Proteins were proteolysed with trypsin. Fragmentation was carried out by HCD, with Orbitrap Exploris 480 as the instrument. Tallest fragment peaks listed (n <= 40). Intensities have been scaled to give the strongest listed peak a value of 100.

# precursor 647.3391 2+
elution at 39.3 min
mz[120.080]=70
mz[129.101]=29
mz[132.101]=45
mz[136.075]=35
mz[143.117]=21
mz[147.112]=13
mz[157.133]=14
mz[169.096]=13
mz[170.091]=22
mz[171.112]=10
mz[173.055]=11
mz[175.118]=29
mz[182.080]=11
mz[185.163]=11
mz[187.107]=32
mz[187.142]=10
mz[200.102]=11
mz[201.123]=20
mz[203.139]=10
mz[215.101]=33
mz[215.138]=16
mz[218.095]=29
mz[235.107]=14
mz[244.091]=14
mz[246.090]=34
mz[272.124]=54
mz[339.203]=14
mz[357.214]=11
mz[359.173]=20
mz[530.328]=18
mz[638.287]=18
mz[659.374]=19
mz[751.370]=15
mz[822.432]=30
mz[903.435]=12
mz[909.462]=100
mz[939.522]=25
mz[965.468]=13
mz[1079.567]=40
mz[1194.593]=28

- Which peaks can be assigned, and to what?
  y1+ (175.118); y4+ (530.328); y5+ (659.374); y6+ (822.432); y7+ (909.462); y9+ (1079.567); y10+ (1194.593); b2+ (215.101); b3+ (272.124); a2+ (187.107); int(GL-CO) (143.117); int(GL) (171.112); int(DG) (173.055); int(LS) (201.123); imm. Y (136.075)

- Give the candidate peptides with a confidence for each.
  VDGLSYEILER
P(correct): 0.99
Competing matches: none close

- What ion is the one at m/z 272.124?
  m/z 272.124 is labelled b3+, which refers to the first 3 residues (VDG), charge 1+.

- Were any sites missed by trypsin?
  It has none.

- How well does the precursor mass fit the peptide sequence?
  The calculated m/z is 647.3379, so the error is +1.9 ppm.

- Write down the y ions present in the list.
  y1, y4, y5, y6, y7, y9 and y10.